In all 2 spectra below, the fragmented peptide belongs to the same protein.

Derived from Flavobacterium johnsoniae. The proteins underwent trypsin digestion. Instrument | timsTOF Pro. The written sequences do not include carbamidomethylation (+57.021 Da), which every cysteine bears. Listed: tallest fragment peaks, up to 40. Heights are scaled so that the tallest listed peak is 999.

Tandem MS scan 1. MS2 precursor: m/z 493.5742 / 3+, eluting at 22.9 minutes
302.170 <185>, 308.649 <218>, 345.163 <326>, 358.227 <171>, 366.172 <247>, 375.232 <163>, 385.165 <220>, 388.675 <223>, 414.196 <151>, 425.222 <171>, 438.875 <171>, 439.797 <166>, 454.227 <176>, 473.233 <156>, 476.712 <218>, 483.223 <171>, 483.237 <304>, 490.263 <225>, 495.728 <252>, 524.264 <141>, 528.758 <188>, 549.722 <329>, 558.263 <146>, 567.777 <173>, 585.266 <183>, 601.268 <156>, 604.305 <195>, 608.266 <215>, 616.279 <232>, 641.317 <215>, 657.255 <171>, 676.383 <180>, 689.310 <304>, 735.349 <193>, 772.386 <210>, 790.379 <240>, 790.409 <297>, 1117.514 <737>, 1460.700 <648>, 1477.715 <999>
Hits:
- HDLWHSVNQNTK, 99%
Ions assigned: 1117.514 (b9) | 345.163 (b5^2) | 689.310 (b5) | 790.409 (y7) | 366.172 (b3) | 616.279 (b10^2) | 490.263 (y4) | 388.675 (b6^2) | 772.386 (y7-H2O) | 604.305 (y5) | 473.233 (y4-NH3) | 524.264 (internal LWHS)

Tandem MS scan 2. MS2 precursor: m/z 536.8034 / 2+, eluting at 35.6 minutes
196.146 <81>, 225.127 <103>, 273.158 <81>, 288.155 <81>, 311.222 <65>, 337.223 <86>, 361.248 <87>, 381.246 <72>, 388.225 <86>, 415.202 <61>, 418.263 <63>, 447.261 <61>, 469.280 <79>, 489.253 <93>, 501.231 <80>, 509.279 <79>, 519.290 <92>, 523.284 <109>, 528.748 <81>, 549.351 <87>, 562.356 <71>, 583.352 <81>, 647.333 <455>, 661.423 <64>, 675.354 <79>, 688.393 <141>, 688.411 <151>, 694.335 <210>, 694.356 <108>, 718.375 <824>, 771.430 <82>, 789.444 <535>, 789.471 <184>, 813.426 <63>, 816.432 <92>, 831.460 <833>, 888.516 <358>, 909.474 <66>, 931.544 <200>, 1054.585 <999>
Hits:
- QLIADNGLTK, 99%
Ions assigned: 831.460 (y8) | 718.375 (y7) | 647.333 (y6) | 523.284 (b5-H2O) | 694.356 (b7-H2O) | 225.127 (b2-NH3) | 361.248 (y3) | 337.223 (b3-H2O) | 909.474 (b9-NH3) | 418.263 (y4)

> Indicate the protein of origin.
Glycosyltransferase involved in cell wall bisynthesis (SAMN05444388_105262, A0A1M5P7C7).

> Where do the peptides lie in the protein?
HDLWHSVNQNTK (78-89), QLIADNGLTK (227-236).

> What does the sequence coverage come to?
22 out of 356 residues (6%).